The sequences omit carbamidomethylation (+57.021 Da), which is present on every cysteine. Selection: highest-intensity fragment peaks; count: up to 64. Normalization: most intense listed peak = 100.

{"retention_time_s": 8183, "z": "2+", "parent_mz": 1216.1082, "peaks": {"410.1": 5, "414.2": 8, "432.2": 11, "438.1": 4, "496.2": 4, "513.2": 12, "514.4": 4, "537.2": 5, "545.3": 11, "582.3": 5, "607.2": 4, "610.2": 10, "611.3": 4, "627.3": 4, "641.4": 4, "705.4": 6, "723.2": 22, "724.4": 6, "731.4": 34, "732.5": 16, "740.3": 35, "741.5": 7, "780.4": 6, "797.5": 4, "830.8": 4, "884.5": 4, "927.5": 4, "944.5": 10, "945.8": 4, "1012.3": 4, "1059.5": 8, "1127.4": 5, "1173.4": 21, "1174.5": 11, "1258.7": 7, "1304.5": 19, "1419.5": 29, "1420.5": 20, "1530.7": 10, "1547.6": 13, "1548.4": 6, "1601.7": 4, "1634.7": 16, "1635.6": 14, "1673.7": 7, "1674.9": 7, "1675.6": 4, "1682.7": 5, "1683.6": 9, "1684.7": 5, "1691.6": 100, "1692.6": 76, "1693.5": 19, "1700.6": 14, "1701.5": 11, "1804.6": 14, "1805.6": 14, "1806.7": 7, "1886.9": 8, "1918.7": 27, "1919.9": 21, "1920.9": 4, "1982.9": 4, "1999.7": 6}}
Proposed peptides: {"GEQVVNIGSQDMNDNVWLTLAK": "secure, 99%"}
Mods: none | Formula: C104H167N29O36S | Theoretical neutral mass: 2430.1849 Da | Precursor error: +7.0 ppm | Intensity explained: 87% | Bond coverage: 14 of 21 | Protein match: L-asparaginase 2 (ansB, P00805) | Residues: 72-93 | Taxon: Escherichia coli
Peak assignments:
b4 or y4-H2O 414.2
y4 432.2
b5-NH3 496.2
b5 513.2
b5 M+1 514.4
y5 545.3
b6-NH3 610.2
b6-NH3 M+1 611.3
b6 627.3
b7-NH3 723.2
y6 731.4
y6 M+1 732.5
b7 740.3
b7 M+1 741.5
b8-NH3 780.4
b8 797.5
b9 884.5
y8-NH3 927.5
y8 944.5
b10 1012.3
y9 1059.5
b11 1127.4
y10 1173.4
y10 M+1 1174.5
y11 1304.5
y12 1419.5
y12 M+1 1420.5
y13-NH3 1530.7
y13 1547.6
y13 M+1 1548.4
b15 1601.7
y14 1634.7
y14 M+1 1635.6
y15-H2O 1673.7
y15-H2O M+1 1674.9
b16-H2O 1682.7
b16-NH3 1683.6
b16-NH3 M+1 1684.7
y15 1691.6
y15 M+1 1692.6
b16 1700.6
b16 M+1 1701.5
y16 1804.6
y16 M+1 1805.6
b17 1886.9
y17 1918.7
b18-NH3 1982.9
b18 1999.7

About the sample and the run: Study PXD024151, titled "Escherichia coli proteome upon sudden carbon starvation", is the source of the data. The sample was prepared from Escherichia coli. The protease here was trypsin. Spectra were acquired by CID fragmentation; the instrument was LTQ Orbitrap Elite. Fragments were measured at unit resolution, so match them within 0.5 m/z.